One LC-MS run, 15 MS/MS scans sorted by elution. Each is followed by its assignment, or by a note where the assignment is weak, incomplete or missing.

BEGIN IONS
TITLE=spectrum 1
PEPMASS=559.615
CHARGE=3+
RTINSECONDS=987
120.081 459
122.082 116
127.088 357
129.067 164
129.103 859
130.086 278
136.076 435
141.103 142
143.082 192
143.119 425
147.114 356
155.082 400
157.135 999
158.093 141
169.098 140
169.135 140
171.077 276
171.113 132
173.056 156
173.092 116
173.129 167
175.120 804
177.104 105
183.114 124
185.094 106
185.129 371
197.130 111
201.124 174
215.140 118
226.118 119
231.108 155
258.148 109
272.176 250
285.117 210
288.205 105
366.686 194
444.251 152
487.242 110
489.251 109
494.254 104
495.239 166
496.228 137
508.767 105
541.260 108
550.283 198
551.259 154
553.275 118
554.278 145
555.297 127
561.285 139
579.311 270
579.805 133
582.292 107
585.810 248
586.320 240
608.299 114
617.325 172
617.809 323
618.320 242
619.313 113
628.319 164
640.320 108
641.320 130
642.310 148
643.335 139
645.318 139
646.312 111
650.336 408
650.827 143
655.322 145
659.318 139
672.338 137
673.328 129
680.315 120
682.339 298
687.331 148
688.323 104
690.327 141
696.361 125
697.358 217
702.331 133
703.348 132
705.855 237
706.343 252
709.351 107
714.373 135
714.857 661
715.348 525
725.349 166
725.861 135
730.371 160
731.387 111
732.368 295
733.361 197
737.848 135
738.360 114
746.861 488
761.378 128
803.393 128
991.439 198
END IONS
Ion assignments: 175.120 (y1 +R), 617.325 (y5), 444.251 (y7++ +QK[Methyl]), 508.767 (y8++ +E), 582.292 (y9++ +M[Oxidation]), 617.809 (y10++ +A), 682.339 (y11++ +E), 746.861 (y12++ +E), 803.393 (y13++ +L), 185.129 (b2 +AL), 687.331 (b12++), 158.093 (y1-NH3), 585.810 (y10-CH4SO++), 673.328 (y11-H2O++), 714.857 (y12-CH4SO++), 737.848 (y12-H2O++), 157.135 (a2)
Best match: ALEEAM[Oxidation]EQK[Methyl]AELER (medium); alternatively ALEEAM[Oxidation]E[Methyl]QKAELER (very low)
Positional isomers that this scan does not fully resolve.
Organism: Homo sapiens

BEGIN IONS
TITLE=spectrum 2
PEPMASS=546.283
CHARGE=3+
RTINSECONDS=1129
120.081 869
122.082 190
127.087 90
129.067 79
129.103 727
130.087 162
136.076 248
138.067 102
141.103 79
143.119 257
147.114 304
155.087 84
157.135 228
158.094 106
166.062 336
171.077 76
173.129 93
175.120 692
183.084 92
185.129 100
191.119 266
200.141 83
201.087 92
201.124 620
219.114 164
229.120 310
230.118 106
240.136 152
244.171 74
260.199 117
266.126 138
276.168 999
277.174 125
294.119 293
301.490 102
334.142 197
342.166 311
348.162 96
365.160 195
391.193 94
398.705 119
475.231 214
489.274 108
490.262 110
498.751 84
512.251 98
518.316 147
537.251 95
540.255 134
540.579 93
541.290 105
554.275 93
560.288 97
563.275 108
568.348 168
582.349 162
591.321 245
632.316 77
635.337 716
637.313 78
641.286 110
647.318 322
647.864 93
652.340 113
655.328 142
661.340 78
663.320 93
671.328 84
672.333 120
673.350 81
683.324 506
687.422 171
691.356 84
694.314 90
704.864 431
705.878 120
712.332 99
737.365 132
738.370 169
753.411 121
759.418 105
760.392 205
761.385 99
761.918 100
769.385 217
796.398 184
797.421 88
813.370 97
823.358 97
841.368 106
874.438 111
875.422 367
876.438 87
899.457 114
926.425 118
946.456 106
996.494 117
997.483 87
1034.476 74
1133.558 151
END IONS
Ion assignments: 175.120 (y1 +R), 276.168 (y2 +T), 391.193 (y3 +D), 490.262 (y4 +V), 591.321 (y5 +T), 738.370 (y6 +F), 655.328 (y11++), 704.864 (y12++ +V), 769.385 (y13++ +E), 229.120 (b2 +VE), 899.457 (b8), 158.094 (y1-NH3), 760.392 (y13-H2O++), 672.333 (b12-H2O++), 201.124 (a2), 120.081 (imm(F))
Best match: VEVGK[Methyl]DQEFTVDTR (low); alternatively VEVGKDQE[Methyl]FTVDTR (very low); alternatively VEVGKD[Methyl]QEFTVDTR (very low)
Positional isomers that this scan does not fully resolve.
Organism: Homo sapiens

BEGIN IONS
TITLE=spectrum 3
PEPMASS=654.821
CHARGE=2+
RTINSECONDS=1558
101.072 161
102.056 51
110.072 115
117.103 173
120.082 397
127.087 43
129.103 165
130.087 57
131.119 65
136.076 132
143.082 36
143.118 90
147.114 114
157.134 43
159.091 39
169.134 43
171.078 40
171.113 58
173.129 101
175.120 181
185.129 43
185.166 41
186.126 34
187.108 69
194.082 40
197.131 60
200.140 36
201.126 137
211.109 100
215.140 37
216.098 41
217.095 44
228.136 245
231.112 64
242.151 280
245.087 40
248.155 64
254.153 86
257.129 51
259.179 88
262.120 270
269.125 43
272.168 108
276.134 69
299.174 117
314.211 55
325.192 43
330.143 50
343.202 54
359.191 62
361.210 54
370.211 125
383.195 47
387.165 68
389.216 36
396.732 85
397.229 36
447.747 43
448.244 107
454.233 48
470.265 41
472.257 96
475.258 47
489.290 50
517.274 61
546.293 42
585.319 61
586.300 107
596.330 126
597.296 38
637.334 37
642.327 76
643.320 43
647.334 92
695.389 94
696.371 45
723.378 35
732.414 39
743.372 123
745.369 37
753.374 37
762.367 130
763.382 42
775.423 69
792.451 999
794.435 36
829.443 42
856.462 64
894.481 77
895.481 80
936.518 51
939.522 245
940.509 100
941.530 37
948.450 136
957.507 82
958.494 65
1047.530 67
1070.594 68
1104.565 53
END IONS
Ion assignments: 147.114 (y1 +K), 475.258 (y4 +GQE[Methyl]), 546.293 (y5 +A), 647.334 (y6 +T), 762.367 (y7 +D), 948.450 (y8 +W), 1047.530 (y9 +V), 262.120 (b2 +FN), 129.103 (y1-H2O), 130.087 (y1-NH3), 101.072 (imm(Q)), 120.082 (imm(F)), 159.091 (imm(W))
Best match: FNVWDTAGQE[Methyl]K (medium)

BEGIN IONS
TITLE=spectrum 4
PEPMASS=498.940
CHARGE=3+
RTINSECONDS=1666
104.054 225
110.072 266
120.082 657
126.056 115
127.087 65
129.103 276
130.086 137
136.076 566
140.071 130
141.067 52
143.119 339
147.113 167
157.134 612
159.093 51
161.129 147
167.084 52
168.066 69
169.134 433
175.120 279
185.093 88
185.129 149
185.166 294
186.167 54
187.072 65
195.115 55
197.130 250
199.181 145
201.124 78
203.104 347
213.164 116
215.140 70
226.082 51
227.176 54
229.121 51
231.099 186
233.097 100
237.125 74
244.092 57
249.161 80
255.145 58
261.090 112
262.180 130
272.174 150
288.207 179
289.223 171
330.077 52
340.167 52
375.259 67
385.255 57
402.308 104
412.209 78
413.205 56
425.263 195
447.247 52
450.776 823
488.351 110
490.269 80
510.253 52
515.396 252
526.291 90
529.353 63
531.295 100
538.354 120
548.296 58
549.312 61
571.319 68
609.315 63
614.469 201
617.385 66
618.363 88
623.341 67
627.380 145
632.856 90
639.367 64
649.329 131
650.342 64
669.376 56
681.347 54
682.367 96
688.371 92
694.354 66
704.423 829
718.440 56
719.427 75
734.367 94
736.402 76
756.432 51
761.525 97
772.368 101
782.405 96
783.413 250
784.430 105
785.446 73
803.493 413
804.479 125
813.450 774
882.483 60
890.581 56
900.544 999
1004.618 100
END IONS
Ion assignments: 147.113 (y1 +K), 289.223 (y2 +K[Methyl]), 402.308 (y3 +I), 515.396 (y4 +L), 614.469 (y5 +V), 761.525 (y6 +F), 890.581 (y7 +E), 1004.618 (y8 +N), 632.856 (y10++ +ME), 231.099 (b2 +TE), 129.103 (y1-H2O), 130.086 (y1-NH3), 688.371 (y11-H2O++), 203.104 (a2), 104.054 (imm(M)), 120.082 (imm(F))
Best match: TEMENEFVLIK[Methyl]K (medium)

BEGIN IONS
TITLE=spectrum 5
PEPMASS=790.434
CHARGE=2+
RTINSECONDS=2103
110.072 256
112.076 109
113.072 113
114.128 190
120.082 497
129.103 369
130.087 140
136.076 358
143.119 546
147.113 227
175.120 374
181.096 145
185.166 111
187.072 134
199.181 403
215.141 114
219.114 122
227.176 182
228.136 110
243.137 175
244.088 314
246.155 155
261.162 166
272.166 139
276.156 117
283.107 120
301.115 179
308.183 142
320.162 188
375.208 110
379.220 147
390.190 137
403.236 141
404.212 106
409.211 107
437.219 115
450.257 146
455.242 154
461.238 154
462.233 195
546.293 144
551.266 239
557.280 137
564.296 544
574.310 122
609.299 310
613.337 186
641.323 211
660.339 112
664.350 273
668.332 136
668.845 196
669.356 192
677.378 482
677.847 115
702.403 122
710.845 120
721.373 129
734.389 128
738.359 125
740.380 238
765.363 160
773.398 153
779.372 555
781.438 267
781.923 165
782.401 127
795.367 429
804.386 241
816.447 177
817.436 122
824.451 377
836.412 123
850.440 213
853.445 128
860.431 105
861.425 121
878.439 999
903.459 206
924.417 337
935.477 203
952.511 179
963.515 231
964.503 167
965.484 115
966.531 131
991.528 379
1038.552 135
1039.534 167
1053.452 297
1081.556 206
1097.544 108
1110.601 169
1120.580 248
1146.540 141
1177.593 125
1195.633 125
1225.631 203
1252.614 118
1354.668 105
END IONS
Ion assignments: 147.113 (y1 +K), 702.403 (y6), 816.447 (y7 +N), 963.515 (y8 +F), 1110.601 (y9 +F), 1225.631 (y10 +D), 227.176 (b2 +LL), 878.439 (b7), 935.477 (b8 +G), 129.103 (y1-H2O), 130.087 (y1-NH3), 668.332 (y11-H2O++), 860.431 (b7-H2O), 861.425 (b7-NH3), 199.181 (a2), 781.438 (precursor-H2O++), 781.923 (precursor-NH3++), 120.082 (imm(F))
Best match: LLQDFFNGK[Methyl]ELNK (low); alternatively LLQDFFNGKE[Methyl]LNK (very low)
Positional isomers that this scan does not fully resolve.

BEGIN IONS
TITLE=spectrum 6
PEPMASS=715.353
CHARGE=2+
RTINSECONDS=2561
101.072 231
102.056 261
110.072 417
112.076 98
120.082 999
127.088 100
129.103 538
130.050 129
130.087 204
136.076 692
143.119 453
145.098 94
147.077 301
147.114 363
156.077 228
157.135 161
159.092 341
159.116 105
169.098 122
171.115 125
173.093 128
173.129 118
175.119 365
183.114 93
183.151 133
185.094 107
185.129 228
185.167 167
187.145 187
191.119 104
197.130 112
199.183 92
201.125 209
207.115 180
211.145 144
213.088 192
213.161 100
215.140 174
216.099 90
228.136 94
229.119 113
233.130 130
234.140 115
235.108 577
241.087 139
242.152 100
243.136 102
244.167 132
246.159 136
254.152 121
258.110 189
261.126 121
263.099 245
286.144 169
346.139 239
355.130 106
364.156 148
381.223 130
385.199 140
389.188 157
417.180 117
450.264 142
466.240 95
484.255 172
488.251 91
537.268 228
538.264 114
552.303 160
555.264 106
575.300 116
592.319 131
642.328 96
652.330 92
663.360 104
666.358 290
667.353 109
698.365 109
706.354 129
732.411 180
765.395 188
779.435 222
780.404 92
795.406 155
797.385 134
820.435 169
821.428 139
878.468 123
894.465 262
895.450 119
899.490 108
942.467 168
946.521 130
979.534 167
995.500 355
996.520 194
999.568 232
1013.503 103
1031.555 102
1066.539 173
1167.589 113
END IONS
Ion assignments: 147.114 (y1 +K), 666.358 (y6), 779.435 (y7 +L), 894.465 (y8 +D), 995.500 (y9 +T), 1066.539 (y10 +A), 1167.589 (y11 +T), 263.099 (b2 +DF), 364.156 (b3 +T), 129.103 (y1-H2O), 130.087 (y1-NH3), 201.125 (y2-NH3), 381.223 (y7-H2O++), 575.300 (y11-H2O++), 346.139 (b3-H2O), 417.180 (b4-H2O), 235.108 (a2), 706.354 (precursor-H2O++), 120.082 (imm(F))
Best match: DFTATDLSE[Methyl]FAAK (medium)

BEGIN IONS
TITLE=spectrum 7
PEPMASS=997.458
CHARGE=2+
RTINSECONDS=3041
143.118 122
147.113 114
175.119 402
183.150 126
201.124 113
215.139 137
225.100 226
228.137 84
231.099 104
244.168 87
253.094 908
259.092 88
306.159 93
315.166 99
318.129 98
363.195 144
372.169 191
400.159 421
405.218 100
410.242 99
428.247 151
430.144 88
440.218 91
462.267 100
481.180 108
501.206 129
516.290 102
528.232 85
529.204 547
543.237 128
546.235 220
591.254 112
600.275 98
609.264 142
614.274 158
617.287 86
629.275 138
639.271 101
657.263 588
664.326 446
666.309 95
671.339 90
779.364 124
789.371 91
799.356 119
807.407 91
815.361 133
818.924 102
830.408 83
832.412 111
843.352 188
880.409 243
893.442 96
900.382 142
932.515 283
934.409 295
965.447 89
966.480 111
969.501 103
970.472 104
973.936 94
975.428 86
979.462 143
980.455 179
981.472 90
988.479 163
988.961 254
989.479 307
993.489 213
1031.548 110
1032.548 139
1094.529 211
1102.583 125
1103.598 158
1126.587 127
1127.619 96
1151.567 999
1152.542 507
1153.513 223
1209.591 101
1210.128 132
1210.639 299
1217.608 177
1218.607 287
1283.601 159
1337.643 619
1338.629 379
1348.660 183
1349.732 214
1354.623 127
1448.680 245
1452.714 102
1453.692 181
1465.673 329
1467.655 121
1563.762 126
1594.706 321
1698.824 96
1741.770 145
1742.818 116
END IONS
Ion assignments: 175.119 (y1 +R), 306.159 (y2 +M), 664.326 (y5 +C[Carbamidomethyl]VV), 779.364 (y6 +D), 880.409 (y7 +T), 993.489 (y8 +L), 1094.529 (y9 +T), 1151.567 (y10 +G), 1337.643 (y11 +W), 1465.673 (y12 +Q), 1594.706 (y13 +E), 1741.770 (y14 +F), 253.094 (b2 +[Formyl]-SH), 400.159 (b3 +F), 529.204 (b4 +E), 657.263 (b5 +Q), 843.352 (b6 +W), 501.206 (b8++ +GT), 1448.680 (y12-NH3), 789.371 (y13-NH3++), 225.100 (a2), 372.169 (a3), 215.139 (internal TL), 591.254 (internal FEQW)
Best match: [Formyl]-SHFEQWGTLTDC[Carbamidomethyl]VVMR (fairly high)
PTMs: formylation on the N-terminus and carbamidomethylation on C12

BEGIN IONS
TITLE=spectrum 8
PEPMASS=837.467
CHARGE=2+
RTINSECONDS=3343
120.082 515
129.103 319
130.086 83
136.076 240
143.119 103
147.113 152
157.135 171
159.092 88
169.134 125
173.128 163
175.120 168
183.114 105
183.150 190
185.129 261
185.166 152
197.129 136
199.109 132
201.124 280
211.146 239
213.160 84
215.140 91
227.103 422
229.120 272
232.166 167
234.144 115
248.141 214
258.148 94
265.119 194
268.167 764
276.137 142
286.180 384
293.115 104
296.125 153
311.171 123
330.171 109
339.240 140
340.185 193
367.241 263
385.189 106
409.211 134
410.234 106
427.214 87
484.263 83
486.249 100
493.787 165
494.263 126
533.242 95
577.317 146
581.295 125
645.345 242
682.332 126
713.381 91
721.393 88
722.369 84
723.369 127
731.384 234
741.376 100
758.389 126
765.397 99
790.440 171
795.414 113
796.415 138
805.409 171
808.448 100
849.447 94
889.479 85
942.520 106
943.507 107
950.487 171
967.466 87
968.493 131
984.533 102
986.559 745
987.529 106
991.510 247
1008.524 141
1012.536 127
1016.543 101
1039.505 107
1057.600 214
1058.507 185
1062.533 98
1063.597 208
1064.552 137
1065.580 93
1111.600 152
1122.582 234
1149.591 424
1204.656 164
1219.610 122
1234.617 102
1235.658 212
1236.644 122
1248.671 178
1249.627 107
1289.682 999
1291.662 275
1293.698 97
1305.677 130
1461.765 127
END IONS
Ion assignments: no ion series assigned
Best match: unidentified

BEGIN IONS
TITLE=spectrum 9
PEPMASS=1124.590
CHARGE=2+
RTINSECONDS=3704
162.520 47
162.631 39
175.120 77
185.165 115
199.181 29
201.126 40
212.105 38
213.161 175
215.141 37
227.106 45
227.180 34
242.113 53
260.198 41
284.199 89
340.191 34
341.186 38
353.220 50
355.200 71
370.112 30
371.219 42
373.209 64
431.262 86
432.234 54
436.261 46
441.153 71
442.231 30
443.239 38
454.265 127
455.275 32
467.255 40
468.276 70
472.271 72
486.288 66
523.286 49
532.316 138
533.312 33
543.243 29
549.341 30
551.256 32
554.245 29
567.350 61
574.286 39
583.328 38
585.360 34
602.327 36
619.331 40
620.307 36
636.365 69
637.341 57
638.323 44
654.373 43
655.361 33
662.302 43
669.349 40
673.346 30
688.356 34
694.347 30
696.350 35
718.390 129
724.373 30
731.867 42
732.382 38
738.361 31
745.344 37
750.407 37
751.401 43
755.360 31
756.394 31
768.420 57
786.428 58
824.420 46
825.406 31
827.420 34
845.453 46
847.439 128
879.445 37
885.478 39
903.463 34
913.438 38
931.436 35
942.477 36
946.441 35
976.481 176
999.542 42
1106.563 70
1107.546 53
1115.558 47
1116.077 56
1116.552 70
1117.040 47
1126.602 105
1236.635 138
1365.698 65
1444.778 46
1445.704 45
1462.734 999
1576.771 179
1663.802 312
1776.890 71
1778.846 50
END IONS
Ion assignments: no ion series assigned
Best match: unknown

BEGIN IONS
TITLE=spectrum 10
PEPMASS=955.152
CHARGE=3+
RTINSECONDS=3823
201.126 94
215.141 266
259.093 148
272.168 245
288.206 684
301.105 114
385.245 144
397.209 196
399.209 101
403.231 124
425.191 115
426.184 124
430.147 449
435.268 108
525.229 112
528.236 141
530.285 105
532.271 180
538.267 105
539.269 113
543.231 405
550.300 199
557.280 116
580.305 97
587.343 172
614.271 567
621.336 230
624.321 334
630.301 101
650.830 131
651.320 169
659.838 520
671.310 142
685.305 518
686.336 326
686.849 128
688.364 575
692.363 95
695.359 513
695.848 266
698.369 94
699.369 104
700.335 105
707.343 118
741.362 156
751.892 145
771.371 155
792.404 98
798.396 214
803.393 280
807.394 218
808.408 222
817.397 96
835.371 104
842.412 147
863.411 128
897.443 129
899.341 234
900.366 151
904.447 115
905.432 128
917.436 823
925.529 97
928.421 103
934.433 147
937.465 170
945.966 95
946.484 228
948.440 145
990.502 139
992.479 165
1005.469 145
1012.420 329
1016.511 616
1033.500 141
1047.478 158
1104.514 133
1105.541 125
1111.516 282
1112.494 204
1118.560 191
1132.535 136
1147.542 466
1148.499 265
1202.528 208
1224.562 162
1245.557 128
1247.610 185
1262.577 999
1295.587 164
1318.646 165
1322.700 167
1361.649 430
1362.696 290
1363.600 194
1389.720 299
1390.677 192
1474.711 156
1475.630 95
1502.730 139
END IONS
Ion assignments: 288.206 (y2 +LR), 403.231 (y3 +D), 532.271 (y4 +E), 688.364 (y6 +GV), 803.393 (y7 +D), 917.436 (y8 +N), 1016.511 (y9 +V), 1147.542 (y10 +M), 1262.577 (y11 +D), 1361.649 (y12 +V), 1474.711 (y13 +L), 937.465 (y17++), 215.141 (b2 +TL), 385.245 (b4 +GL), 1247.610 (b11), 624.321 (b11++), 1318.646 (b12 +A), 659.838 (b12++), 1389.720 (b13 +A), 695.359 (b13++), 751.892 (b14++ +L), 1245.557 (y11-NH3), 992.479 (y18-H2O++), 650.830 (b12-H2O++), 651.320 (b12-NH3++), 686.336 (b13-H2O++), 686.849 (b13-NH3++)
Best match: TLGLYGK[Methyl]DQQEAALVDMVNDGVEDLR (low); alternatively TLGLYGKDQQE[Methyl]AALVDMVNDGVEDLR (very low); alternatively TLGLYGKD[Methyl]QQEAALVDMVNDGVEDLR (very low)
Positional isomers that this scan does not fully resolve.
Organism: Homo sapiens

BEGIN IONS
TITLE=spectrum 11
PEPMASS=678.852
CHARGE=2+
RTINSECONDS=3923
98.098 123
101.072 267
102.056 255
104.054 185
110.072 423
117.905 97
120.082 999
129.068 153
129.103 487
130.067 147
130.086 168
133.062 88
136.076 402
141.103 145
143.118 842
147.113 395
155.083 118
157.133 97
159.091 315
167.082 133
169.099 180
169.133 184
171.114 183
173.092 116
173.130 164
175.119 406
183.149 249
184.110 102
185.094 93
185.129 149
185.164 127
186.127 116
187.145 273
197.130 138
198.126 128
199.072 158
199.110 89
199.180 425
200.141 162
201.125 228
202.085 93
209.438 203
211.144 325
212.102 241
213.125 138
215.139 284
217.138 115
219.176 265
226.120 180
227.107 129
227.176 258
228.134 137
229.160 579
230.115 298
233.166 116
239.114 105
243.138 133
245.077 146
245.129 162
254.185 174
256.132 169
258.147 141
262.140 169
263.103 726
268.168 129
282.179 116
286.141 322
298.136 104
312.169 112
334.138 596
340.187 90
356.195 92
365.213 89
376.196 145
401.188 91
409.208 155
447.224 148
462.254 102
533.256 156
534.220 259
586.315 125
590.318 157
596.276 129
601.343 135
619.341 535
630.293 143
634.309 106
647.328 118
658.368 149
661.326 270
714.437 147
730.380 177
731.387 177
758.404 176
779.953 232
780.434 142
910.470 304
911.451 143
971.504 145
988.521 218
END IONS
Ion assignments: 147.113 (y1 +K), 262.140 (y2 +D), 409.208 (y3 +F), 619.341 (y5 +PL), 910.470 (y7 +YQ), 263.103 (b2 +[Formyl]-YA), 334.138 (b3 +A), 447.224 (b4 +L), 129.103 (y1-H2O), 130.086 (y1-NH3), 601.343 (y5-H2O), 730.380 (y6-NH3), 101.072 (imm(Q)), 120.082 (imm(F)), 136.076 (imm(Y))
Best match: [Formyl]-YAALYQPLFDK (fairly high)
PTMs: formylation on the N-terminus | Organism: Homo sapiens

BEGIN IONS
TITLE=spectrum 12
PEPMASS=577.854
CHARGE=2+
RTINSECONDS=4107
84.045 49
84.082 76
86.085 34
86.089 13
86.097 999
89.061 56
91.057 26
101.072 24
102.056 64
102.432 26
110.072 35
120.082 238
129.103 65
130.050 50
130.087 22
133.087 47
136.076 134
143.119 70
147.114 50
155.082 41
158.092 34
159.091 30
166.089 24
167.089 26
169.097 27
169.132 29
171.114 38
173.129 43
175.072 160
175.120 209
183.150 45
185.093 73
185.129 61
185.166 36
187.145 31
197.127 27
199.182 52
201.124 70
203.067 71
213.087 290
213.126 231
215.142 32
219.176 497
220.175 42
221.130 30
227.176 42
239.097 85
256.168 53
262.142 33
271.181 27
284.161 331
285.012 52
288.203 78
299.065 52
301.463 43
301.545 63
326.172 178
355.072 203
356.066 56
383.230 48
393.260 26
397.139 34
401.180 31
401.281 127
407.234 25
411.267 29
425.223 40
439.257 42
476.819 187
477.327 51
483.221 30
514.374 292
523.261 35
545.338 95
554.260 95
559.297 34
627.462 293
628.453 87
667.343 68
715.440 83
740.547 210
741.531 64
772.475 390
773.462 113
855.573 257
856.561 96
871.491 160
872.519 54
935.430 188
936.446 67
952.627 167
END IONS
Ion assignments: 175.120 (y1 +R), 288.203 (y2 +I), 401.281 (y3 +I), 545.338 (y5 +GS), 715.440 (y7 +GL), 772.475 (y8 +G), 213.126 (b2 +[Formyl]-AL), 284.161 (b3 +A), 383.230 (b4 +V), 158.092 (y1-NH3), 271.181 (y2-NH3), 185.129 (a2), 256.168 (a3), 86.097 (imm(L/I))
Best match: [Formyl]-ALAVGGLGSIIR (fairly high)
PTMs: formylation on the N-terminus | Organism: Homo sapiens

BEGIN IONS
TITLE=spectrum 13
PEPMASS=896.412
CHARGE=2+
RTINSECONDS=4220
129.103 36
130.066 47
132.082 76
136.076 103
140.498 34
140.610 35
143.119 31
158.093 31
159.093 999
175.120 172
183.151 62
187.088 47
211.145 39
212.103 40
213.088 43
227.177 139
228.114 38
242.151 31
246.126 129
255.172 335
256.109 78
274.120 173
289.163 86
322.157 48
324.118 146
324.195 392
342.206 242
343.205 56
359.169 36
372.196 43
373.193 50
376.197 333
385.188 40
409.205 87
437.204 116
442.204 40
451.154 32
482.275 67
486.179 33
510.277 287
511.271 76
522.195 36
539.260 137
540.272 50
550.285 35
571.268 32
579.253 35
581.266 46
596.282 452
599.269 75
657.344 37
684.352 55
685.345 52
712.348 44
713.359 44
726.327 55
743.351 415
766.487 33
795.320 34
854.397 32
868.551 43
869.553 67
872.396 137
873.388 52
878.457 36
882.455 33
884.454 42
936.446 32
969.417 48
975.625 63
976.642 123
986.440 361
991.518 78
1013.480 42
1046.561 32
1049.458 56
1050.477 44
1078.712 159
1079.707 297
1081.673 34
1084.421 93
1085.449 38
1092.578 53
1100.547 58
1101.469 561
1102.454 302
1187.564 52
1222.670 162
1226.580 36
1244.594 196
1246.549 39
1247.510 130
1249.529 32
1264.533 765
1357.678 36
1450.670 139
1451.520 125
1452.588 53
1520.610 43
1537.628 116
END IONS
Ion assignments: 175.120 (y1 +R), 289.163 (y2 +N), 376.197 (y3 +S), 539.260 (y4 +Y), 596.282 (y5 +G), 743.351 (y6 +F), 872.396 (y7 +E), 986.440 (y8 +N), 1101.469 (y9 +D), 1264.533 (y10 +Y), 255.172 (b2 +[Formyl]-LI), 342.206 (b3 +S), 1049.458 (b8), 158.093 (y1-NH3), 359.169 (y3-NH3), 579.253 (y5-NH3), 726.327 (y6-NH3), 969.417 (y8-NH3), 1247.510 (y10-NH3), 1520.610 (y12-NH3), 324.195 (b3-H2O), 510.277 (b4-H2O), 227.177 (a2), 246.126 (internal SW-CO), 256.109 (internal SW-H2O), 274.120 (internal SW), 136.076 (imm(Y)), 159.093 (imm(W))
Best match: [Formyl]-LISWYDNEFGYSNR (fairly high)
PTMs: formylation on the N-terminus | Organism: Homo sapiens

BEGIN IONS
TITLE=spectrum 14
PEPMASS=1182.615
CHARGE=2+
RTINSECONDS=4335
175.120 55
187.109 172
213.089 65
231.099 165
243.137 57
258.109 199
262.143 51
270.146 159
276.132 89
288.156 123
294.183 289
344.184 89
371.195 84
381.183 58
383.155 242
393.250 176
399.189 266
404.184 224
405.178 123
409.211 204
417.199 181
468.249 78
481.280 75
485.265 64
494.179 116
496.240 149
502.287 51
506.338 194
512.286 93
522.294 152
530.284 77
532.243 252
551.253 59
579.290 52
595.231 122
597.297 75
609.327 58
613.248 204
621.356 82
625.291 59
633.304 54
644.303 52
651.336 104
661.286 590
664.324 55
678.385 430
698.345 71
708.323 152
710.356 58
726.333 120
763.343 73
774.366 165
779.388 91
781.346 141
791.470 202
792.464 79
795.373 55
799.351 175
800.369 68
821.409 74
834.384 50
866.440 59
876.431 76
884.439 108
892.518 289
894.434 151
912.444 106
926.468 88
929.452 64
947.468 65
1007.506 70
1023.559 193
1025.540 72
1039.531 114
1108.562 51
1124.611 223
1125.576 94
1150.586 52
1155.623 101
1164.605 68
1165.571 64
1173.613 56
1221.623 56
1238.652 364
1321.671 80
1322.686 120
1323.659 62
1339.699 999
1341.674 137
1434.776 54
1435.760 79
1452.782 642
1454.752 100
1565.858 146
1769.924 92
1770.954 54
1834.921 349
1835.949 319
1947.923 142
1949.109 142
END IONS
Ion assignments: 294.183 (y2 +FK), 393.250 (y3 +V), 506.338 (y4 +I), 621.356 (y5 +D), 678.385 (y6 +G), 791.470 (y7 +L), 892.518 (y8 +T), 1023.559 (y9 +M), 1124.611 (y10 +T), 1238.652 (y11 +N), 1339.699 (y12 +T), 1452.782 (y13 +I), 1565.858 (y14 +I), 1834.921 (y17 +N[Ammonia-loss]GD), 187.109 (b2 +SV), 288.156 (b3 +T), 417.199 (b4 +E), 530.284 (b5 +L), 799.351 (b8 +N[Ammonia-loss]GD), 912.444 (b9 +I), 1341.674 (b13), 1221.623 (y11-NH3), 1322.686 (y12-NH3), 1434.776 (y13-H2O), 1435.760 (y13-NH3), 270.146 (b3-H2O), 399.189 (b4-H2O), 781.346 (b8-H2O), 894.434 (b9-H2O), 1007.506 (b10-H2O), 1108.562 (b11-H2O), 1323.659 (b13-H2O), 502.287 (a5), 884.439 (a9), 1173.613 (precursor-H2O++), 213.089 (internal TE-H2O), 231.099 (internal TE), 243.137 (internal EL), 344.184 (internal TEL), 383.155 (internal LN[Ammonia-loss]GD)
Best match: SVTELN[Ammonia-loss]GDIITNTMTLGDIVFK (medium)

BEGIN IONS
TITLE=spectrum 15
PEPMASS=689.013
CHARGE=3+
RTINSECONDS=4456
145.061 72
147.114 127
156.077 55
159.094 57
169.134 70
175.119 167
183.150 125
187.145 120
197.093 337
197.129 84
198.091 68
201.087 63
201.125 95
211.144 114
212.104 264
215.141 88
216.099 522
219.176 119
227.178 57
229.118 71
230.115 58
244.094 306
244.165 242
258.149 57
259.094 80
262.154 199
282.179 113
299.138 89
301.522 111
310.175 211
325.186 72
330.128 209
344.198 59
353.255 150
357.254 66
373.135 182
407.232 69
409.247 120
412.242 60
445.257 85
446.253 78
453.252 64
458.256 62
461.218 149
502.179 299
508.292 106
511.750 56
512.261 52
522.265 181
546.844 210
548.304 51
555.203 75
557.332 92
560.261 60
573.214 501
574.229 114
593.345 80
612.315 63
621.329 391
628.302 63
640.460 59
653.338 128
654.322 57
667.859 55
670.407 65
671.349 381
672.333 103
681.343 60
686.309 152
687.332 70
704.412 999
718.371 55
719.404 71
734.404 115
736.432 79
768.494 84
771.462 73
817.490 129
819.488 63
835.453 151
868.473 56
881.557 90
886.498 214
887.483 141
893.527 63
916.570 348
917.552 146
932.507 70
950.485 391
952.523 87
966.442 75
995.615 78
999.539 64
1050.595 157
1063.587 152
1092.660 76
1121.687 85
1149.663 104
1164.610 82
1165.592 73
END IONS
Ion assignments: 147.114 (y1 +K), 407.232 (y3 +M[Oxidation]I), 522.265 (y4 +D), 621.329 (y5 +V), 734.404 (y6 +I), 835.453 (y7 +T), 950.485 (y8 +D), 1063.587 (y9 +I), 1164.610 (y10 +T), 244.094 (b2 +[Carbamidomethyl]-DA), 373.135 (b3 +E), 502.179 (b4 +E), 573.214 (b5 +A), 686.309 (b6 +I), 557.332 (y5-CH4SO), 771.462 (y7-CH4SO), 681.343 (y12-H2O++), 555.203 (b5-H2O), 145.061 (a1), 216.099 (a2), 330.128 (internal AEE)
Best match: [Carbamidomethyl]-DAEEAISQTIDTIVDM[Oxidation]IK (medium)

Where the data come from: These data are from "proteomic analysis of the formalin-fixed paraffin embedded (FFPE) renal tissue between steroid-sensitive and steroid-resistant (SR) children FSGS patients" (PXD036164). The sample was sourced from Homo sapiens. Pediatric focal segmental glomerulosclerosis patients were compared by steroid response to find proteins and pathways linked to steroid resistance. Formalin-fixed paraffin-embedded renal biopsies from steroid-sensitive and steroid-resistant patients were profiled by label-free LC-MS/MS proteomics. Sample conditions: material: kidney biopsy, formalin-fixed paraffin-embedded; clinical group: focal segmental glomerulosclerosis (children). Peptides were generated by digestion with trypsin. Fragment spectra were generated by HCD and measured on Q Exactive HF.